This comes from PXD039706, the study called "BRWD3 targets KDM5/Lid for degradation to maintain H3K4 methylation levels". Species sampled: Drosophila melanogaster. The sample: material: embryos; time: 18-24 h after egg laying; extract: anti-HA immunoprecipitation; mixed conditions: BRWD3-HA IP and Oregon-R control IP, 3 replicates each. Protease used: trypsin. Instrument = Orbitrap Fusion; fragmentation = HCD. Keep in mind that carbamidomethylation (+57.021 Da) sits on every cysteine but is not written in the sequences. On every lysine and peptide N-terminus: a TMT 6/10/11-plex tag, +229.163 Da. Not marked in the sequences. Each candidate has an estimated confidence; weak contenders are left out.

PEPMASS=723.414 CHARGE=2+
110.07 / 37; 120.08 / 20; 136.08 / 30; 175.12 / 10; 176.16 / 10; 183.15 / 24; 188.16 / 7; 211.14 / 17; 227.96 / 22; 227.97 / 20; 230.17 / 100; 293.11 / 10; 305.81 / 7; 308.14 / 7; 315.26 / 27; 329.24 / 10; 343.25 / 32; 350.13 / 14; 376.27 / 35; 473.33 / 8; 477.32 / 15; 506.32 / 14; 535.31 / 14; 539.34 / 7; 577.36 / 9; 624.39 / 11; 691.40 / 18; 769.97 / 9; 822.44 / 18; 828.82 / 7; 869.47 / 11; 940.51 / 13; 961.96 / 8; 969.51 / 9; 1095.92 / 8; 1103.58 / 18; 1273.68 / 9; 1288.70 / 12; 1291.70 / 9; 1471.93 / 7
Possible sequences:
  LYANMFTK [confident]
Modified residues: only the fixed ones
Chemical formula: C62[13C]8H110N12[15N]2O16S
Calculated mass: 1444.8154 Da
Explained intensity: 56%
Protein match: FK506-binding protein 59 (Fkbp59, Q9VL78)
Residues: 388-395
Taxon: Drosophila melanogaster
Observed mass: 1444.813 Da
Ion assignments: cleaved tag at 230.17 | y(1) at 376.27 | b(1) at 343.25 | immonium Y at 136.08 | a(1) at 315.26 | immonium F at 120.08 | y(7) at 1103.58 | b(5) at 822.44 | b(4) at 691.40 | y(2) at 477.32 | b(2) at 506.32 | y(6) at 940.51 | y(3) at 624.39 | y(5) at 869.47 | b(3) at 577.36 | b(6) at 969.51